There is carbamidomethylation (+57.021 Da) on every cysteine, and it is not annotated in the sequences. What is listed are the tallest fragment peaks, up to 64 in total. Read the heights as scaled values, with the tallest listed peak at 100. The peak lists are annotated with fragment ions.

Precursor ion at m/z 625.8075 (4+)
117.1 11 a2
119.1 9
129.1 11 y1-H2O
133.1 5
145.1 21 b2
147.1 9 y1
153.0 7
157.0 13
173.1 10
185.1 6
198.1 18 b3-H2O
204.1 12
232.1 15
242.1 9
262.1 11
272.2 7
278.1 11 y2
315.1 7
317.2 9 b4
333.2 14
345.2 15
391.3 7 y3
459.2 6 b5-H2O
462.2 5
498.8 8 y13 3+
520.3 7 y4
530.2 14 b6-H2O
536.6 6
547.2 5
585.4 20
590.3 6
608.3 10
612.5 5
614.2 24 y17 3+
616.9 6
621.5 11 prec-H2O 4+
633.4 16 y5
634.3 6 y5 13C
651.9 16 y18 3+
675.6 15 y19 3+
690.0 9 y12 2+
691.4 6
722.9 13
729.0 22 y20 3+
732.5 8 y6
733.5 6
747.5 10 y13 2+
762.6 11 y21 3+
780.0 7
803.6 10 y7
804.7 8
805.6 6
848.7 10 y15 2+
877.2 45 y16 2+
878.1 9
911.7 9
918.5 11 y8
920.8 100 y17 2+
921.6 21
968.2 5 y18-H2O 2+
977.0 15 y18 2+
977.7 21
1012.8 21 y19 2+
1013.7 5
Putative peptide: GSATCALSGSN[Deamidated]DKFGKDAVLELMK (95%)
Chemical formula: C105H174N28O38S2; Theoretical neutral mass: 2499.1985 Da; Precursor error: +0.9 ppm; Share of listed intensity explained: 61%; Backbone bonds with an ion: 18 of 23; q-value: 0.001; Protein match: Elongation factor Tu (tuf, A0A147J9N6); Protein positions: 174-197; Neutral mass: 2499.201 Da; Residues the ladder does not order: G1-S2, S10-N11, K13-K16

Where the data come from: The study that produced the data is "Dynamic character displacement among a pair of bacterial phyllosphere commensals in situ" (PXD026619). Organisms in this study: Rhizobium sp. Leaf68 and Sphingomonas sp. Leaf257. The proteins had been digested by trypsin. Peptides were fragmented with HCD and the spectra were recorded on Orbitrap Fusion. Fragment m/z values are accurate only to about 0.5.